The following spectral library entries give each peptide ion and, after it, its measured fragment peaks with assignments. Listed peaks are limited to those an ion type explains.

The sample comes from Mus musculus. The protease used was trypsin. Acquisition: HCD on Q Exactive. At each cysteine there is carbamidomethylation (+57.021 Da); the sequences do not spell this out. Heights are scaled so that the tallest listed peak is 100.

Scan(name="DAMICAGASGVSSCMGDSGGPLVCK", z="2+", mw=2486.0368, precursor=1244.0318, peak_list=[(289.13, 13, "y(2)-18"), (307.14, 68, "y(2)"), (318.11, 73, "b(3)"), (406.21, 13, "y(3)"), (616.35, 16, "y(5)"), (673.37, 13, "y(6)"), (790.32, 16, "b(8)"), (817.42, 70, "y(8)"), (989.47, 20, "y(10)"), (1367.58, 50, "y(13)"), (1454.61, 100, "y(14)"), (1610.69, 62, "y(16)"), (1697.72, 52, "y(17)"), (2056.85, 17, "y(21)")])
P(correct): 0.99

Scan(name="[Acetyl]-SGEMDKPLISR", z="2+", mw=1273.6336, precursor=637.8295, peak_list=[(102.06, 47, "a(1)"), (104.05, 6, "Imm-M"), (112.09, 3, "Imm-R-17"), (130.05, 4, "b(1)"), (169.06, 17, "b(2)-18"), (175.12, 18, "y(1)"), (187.07, 38, "b(2)"), (262.15, 17, "y(2)"), (288.12, 14, "a(3)"), (316.11, 43, "b(3)"), (357.24, 14, "y(6)^2+"), (375.24, 4, "y(3)"), (480.27, 18, "y(8)^2+"), (573.30, 21, "y(10)^2+"), (585.37, 100, "y(5)"), (628.82, 22, "p-18^2+"), (713.47, 40, "y(6)"), (828.50, 31, "y(7)"), (959.53, 21, "y(8)"), (960.53, 22, "y(8) 13C")])
P(correct): 0.90

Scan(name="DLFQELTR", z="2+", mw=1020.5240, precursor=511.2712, peak_list=[(86.10, 36, "Imm-L/I"), (88.04, 4, "a(1)"), (120.08, 60, "Imm-F"), (175.12, 8, "y(1)"), (201.12, 100, "a(2)"), (229.12, 21, "b(2)"), (276.13, 6, "int(FQ)"), (276.17, 5, "y(2)"), (314.67, 8, "y(5)-18^2+"), (389.25, 8, "y(3)"), (518.29, 28, "y(4)"), (629.33, 7, "y(5)-17"), (646.35, 23, "y(5)"), (793.42, 38, "y(6)")])
P(correct): 0.99

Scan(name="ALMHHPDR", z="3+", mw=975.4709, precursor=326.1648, peak_list=[(70.07, 52, "Imm-P"), (86.10, 100, "Imm-L/I"), (104.05, 6, "Imm-M"), (110.07, 89, "Imm-H"), (157.13, 60, "a(2)"), (158.09, 5, "y(1)-17"), (175.12, 44, "y(1)"), (241.11, 6, "int(MH-28)"), (262.63, 19, "y(4)^2+"), (269.11, 31, "int(MH)"), (331.16, 23, "y(5)^2+"), (387.20, 40, "y(3)"), (396.68, 7, "y(6)^2+"), (524.26, 45, "y(4)")])
P(correct): 0.99

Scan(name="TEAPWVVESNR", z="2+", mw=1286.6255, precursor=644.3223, peak_list=[(159.09, 22, "Imm-W"), (175.12, 39, "y(1)"), (203.10, 34, "a(2)"), (231.10, 79, "b(2)"), (493.76, 24, "y(8)^2+"), (505.24, 21, "y(4)"), (604.30, 64, "y(5)"), (703.37, 100, "y(6)"), (986.50, 38, "y(8)")])
P(correct): 0.99